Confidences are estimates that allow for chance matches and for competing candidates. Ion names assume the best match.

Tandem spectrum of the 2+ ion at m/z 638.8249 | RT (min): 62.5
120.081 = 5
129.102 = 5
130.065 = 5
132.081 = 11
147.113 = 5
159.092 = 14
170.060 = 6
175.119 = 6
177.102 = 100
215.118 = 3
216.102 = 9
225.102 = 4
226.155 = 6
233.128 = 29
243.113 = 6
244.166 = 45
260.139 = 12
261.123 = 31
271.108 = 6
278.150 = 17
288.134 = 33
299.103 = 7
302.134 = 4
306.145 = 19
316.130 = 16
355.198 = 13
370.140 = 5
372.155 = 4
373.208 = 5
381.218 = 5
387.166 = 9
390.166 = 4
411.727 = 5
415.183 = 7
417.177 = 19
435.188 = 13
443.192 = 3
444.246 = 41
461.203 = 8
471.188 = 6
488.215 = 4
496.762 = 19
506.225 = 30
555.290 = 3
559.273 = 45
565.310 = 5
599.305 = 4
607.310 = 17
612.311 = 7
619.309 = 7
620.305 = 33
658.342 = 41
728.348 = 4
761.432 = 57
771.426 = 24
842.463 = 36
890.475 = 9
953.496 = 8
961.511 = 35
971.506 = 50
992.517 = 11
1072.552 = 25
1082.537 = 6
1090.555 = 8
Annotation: 177.102 a1, 971.506 y9, 244.166 y2, 559.273 y5, 658.342 y6, 444.246 y4, 842.463 y8, 288.134 b2-H2O, 506.225 b4, 1072.552 y10, 771.426 y7, 306.145 b2, 417.177 b3-H2O, 278.150 a2, 435.188 b3, 355.198 y3-H2O, 953.496 y9-H2O, 619.309 b5, 415.183 VDAE internal, 226.155 y2-H2O, 120.081 F immonium, 373.208 y3, 129.102 y1-H2O, 147.113 y1, 488.215 b4-H2O, 302.134 TEA internal
Peptide call: [Carbamidomethyl]-FTEAIVDAEPK (confidence 85%)
Precursor error: +0.4 ppm
Share of listed intensity explained: 58%
Protein match: Target of Nesh-SH3 (ABI3BP, Q7Z7G0)
Observed mass: 1275.635 Da

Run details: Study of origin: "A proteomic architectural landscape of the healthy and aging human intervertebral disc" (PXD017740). The sample under study is from Homo sapiens. Recorded for this sample: material: intervertebral disc; extract: 4M guanidine hydrochloride extract, tryptic peptides; fraction: high pH reversed-phase fraction 2. The proteins underwent trypsin digestion. Run on Orbitrap Fusion Lumos, fragmented with HCD.